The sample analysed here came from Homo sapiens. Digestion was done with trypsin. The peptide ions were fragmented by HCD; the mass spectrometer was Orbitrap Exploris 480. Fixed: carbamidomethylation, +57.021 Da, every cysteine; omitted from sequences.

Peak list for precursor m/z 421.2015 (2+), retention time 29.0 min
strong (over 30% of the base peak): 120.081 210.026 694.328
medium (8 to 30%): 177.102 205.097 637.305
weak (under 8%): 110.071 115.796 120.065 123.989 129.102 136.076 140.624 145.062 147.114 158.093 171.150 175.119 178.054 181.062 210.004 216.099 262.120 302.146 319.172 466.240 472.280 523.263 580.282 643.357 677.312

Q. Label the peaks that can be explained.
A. 120.081 imm(F); 145.062 internal GS; 158.093 y(1)-NH3; 175.119 y(1); 177.102 a(2); 205.097 b(2); 262.120 b(3); 302.146 y(3)-NH3; 319.172 y(3); 466.240 y(4); 523.263 y(5); 580.282 y(6); 637.305 y(7); 694.328 y(8)

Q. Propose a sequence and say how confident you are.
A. FGGGGFGSR
Posterior probability: 0.99

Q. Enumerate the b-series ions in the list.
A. b2 and b3.

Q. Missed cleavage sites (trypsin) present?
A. Zero missed sites.

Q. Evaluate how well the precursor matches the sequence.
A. +0.7 ppm, based on a calculated m/z of 421.2012.